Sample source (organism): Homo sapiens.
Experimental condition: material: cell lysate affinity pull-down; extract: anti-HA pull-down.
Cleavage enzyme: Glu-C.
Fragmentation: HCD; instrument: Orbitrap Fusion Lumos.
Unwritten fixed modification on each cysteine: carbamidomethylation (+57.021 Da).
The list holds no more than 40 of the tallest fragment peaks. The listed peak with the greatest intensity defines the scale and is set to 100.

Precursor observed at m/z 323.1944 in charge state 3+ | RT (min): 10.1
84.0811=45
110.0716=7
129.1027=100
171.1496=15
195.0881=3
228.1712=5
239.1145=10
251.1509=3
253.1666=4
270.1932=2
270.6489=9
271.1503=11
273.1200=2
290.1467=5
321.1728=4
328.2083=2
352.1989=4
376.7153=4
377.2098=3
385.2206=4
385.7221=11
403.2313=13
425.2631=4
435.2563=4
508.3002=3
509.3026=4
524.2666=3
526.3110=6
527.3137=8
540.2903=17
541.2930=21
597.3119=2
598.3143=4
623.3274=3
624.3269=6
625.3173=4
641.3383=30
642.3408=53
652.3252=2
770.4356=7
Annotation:
immonium K-17 84.0811
y5 641.3383
y4 540.2903
a2 171.1496
y3 403.2313
y4(2+) 270.6489
immonium H 110.0716
y2 290.1467
internal THL 352.1989
y5(2+) 321.1728
y6(2+) 385.2206
y5-18 623.3274
internal THLR 508.3002
y2-17 273.1200
Peptide matches:
  VVKTHLRD	99%
Chemical formula: C42H74N14O12 | Calculated mass: 966.5611 Da | Mass error: +0.3 ppm | Matched intensity: 36% | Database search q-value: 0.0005 | Taxon: Homo sapiens | Observed mass: 966.561 Da | Cleavage: one end was not made by the enzyme | Order not shown by the fragments: R7-D8